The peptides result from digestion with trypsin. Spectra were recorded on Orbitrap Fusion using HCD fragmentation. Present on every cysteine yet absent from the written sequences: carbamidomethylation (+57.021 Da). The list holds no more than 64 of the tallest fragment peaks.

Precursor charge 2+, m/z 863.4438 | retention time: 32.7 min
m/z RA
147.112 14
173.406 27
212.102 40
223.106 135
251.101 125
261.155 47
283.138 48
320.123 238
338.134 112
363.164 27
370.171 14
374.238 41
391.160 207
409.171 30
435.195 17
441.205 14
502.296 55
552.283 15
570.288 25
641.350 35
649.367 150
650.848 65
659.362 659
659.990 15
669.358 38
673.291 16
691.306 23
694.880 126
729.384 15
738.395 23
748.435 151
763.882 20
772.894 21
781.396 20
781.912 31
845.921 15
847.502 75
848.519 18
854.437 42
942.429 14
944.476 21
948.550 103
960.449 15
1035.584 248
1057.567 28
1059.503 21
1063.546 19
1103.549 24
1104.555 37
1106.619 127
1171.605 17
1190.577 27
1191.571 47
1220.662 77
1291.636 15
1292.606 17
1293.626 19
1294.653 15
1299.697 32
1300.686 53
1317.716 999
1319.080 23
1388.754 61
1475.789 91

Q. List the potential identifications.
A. SYSAPNASTVVFQLNK, near certain

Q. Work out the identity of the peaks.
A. 147.112 y1; 261.155 y2; 374.238 y3; 502.296 y4; 649.367 y5; 748.435 y6; 847.502 y7; 948.550 y8; 1035.584 y9; 1106.619 y10; 1220.662 y11; 1317.716 y12; 659.362 y12(2+); 1388.754 y13; 694.880 y13(2+); 1475.789 y14; 738.395 y14(2+); 251.101 b2; 338.134 b3; 409.171 b4; 691.306 b7; 1299.697 y12-H2O; 1300.686 y12-NH3; 650.848 y12-NH3(2+); 729.384 y14-H2O(2+); 320.123 b3-H2O; 391.160 b4-H2O; 673.291 b7-H2O; 960.449 b10-H2O; 1059.503 b11-H2O; 223.106 a2; 854.437 p-H2O(2+); 212.102 internal PN; 283.138 internal APN; 370.171 internal SAPN; 570.288 internal PNASTV

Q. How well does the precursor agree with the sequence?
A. theoretical_mz=863.4440; error=-0.2 ppm.